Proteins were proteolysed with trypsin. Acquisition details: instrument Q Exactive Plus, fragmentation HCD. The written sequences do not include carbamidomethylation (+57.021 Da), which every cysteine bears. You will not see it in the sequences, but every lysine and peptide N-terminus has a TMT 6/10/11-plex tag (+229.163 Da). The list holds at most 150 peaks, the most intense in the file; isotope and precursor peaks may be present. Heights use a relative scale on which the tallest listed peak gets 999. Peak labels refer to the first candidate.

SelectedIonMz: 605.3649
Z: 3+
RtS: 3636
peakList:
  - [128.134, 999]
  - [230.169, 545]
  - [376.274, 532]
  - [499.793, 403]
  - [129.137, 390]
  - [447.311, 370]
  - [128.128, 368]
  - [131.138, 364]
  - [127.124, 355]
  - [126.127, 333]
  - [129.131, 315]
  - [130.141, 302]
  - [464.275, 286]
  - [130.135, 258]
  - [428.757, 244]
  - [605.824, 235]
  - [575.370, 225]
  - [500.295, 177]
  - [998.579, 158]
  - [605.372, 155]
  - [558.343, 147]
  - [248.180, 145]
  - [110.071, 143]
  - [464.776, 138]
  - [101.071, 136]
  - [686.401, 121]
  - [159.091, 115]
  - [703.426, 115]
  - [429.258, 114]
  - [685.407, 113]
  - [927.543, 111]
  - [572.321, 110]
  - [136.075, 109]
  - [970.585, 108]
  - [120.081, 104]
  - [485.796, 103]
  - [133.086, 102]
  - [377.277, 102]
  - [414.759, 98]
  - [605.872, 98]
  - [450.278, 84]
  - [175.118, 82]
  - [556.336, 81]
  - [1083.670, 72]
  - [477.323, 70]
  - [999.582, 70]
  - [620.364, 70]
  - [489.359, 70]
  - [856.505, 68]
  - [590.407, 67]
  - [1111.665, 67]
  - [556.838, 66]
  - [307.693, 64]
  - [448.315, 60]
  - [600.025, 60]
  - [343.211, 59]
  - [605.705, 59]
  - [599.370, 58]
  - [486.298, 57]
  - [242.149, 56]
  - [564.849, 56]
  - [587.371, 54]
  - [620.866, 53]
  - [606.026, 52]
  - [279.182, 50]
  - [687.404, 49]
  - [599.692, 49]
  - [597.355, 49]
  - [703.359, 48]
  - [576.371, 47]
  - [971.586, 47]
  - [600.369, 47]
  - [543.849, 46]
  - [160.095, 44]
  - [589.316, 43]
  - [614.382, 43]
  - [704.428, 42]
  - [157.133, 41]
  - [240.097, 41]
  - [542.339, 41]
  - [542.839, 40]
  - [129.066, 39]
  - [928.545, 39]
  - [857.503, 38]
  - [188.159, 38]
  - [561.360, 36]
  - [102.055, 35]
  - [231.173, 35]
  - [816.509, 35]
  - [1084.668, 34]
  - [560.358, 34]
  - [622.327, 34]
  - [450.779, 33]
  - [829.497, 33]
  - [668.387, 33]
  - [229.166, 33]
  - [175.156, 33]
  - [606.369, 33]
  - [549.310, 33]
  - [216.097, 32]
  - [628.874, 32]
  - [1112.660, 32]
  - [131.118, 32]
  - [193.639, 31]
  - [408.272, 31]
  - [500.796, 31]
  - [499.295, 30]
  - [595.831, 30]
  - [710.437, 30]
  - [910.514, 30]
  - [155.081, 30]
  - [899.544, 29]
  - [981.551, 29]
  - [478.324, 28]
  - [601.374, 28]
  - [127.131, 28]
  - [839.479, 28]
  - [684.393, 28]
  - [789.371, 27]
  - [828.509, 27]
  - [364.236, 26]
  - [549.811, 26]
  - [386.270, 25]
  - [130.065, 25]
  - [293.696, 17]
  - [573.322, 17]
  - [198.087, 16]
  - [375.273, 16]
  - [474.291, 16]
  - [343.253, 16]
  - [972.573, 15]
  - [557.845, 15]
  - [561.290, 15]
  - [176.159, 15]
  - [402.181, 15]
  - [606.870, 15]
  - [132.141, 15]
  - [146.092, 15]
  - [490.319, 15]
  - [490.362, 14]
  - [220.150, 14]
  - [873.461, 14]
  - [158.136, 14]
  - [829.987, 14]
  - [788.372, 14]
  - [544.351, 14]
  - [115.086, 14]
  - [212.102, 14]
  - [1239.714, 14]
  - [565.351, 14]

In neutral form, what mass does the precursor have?
Subtract 1.00728 from the m/z and multiply the result by 3: 1813.073 Da.

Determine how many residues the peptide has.
Residues: 12.

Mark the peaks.
y1: 376.274
y2: 447.311
y3: 575.370
y4: 703.426
y5: 816.509
b1: 386.270
b1^2: 193.639
b3: 614.382
b3^2: 307.693
b4^2: 364.236
b5: 856.505
b5^2: 428.757
b6: 927.543
b6^2: 464.275
b7: 998.579
b7^2: 499.793
b8: 1111.665
b8^2: 556.336
b9: 1239.714
b9^2: 620.364
b10^2: 684.393
y3-NH3: 558.343
y4-NH3: 686.401
b3-NH3: 597.355
b4-NH3: 710.437
b5-NH3: 839.479
b6-NH3: 910.514
b7-NH3: 981.551
a5: 828.509
a6: 899.544
a7: 970.585
a8: 1083.670
parent-NH3^3: 599.692
int(LQ): 242.149
imm(Q): 101.071
imm(E): 102.055
tag ion: 230.169
reporter ion: 126.127
reporter ion: 127.124
reporter ion: 127.131
reporter ion: 128.128
reporter ion: 128.134
reporter ion: 129.131
reporter ion: 129.137
reporter ion: 130.135
reporter ion: 130.141
reporter ion: 131.138
reporter ion isotope: 132.141
tag ion isotope: 231.173
y1 isotope: 377.277
b5^2 isotope: 429.258
y2 isotope: 448.315
b6^2 isotope: 464.776
b7^2 isotope: 500.295
b7^2 2nd isotope: 500.796
b8^2 isotope: 556.838
y3 isotope: 576.371
parent-NH3^3 isotope: 600.025
b9^2 isotope: 620.866
y4-NH3 isotope: 687.404
y4 isotope: 704.428
b5 isotope: 857.503
b6 isotope: 928.545
a7 isotope: 971.586
b7 isotope: 999.582
a8 isotope: 1084.668
b8 isotope: 1112.660

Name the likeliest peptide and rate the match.
RVELEAALQQAK (confidence 0.99)

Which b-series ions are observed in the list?
b1, b3, b4, b5, b6, b7, b8, b9 and b10.

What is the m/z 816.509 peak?
m/z 816.509 corresponds to y5, i.e. the last 5 residues (LQQAK), charge 1+.

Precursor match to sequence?
The mass error is -5.4 ppm, as the calculated m/z is 605.3682.